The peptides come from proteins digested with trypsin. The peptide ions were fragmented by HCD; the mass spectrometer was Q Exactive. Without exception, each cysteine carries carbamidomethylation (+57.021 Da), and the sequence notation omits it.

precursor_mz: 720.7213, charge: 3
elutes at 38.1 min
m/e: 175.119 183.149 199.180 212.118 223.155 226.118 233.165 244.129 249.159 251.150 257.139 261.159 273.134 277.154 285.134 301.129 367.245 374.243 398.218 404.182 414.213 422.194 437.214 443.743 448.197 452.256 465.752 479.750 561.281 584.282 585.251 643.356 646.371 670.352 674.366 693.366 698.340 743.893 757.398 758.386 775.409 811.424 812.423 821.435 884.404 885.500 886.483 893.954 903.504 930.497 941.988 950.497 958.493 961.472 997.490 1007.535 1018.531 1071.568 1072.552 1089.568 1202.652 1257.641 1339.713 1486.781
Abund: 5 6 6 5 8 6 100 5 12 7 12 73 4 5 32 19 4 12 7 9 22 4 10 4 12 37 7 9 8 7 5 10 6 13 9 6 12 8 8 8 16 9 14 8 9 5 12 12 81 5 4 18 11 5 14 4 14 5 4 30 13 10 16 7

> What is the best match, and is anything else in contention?
1. FLLYHFHIADPIRFENK [0.99]

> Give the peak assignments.
223.16,int. HI-CO
233.17,a2
244.13,y2-NH3
249.16,int. LY-CO
251.15,int. HI
257.14,int. HF-CO
261.16,b2
273.13,int. YH-CO
277.15,int. LY
285.13,int. HF
301.13,int. YH
367.25,int. PIR
374.24,b3
398.22,int. FHI
414.21,int. LYH
422.19,int. HFH
437.21,int. HIAD
443.74,y7-NH3++
448.20,int. YHF
452.26,y7++
479.75,b7++
561.28,int. LYHF
643.36,int. PIRFE
646.37,a5
670.35,y11++
674.37,b5
693.37,y5
743.89,y12++
757.40,int. PIRFEN
812.42,y13++
821.44,b6
885.50,y7-H2O
886.48,y7-NH3
893.95,y14++
903.50,y7
930.50,a7
941.99,b15-NH3++
950.50,b15++
958.49,b7
1018.53,y8
1071.57,b8
1089.57,y9
1202.65,y10
1257.64,b10
1339.71,y11
1486.78,y12